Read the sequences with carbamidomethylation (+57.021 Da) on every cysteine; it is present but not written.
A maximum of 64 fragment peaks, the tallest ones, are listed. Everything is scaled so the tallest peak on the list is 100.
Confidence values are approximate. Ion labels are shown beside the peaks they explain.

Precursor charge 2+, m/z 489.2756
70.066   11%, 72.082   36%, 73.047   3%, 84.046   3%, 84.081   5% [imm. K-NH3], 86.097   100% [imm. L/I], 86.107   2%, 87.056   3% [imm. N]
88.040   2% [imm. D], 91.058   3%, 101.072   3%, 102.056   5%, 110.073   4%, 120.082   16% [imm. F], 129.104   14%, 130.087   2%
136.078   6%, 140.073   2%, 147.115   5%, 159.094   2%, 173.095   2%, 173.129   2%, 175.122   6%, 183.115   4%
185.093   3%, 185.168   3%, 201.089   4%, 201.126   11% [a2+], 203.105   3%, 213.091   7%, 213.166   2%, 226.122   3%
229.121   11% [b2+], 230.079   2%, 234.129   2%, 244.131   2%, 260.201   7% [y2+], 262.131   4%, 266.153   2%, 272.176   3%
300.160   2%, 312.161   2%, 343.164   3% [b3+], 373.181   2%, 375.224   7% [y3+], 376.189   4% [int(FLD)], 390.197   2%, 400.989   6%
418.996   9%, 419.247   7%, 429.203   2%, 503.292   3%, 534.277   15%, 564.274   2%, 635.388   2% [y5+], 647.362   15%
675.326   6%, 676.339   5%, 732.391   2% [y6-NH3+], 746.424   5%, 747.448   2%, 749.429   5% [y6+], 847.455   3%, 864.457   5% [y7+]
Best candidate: LDNFLDKL, 55%; else another sequence or form, 45%

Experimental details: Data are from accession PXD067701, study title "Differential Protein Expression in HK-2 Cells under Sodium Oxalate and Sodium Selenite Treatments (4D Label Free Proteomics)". Sample source (organism): Homo sapiens. Experimental condition: strain: HK-2; material: cells. Digestion: trypsin. Peptides were fragmented with HCD and the spectra were recorded on Q Exactive.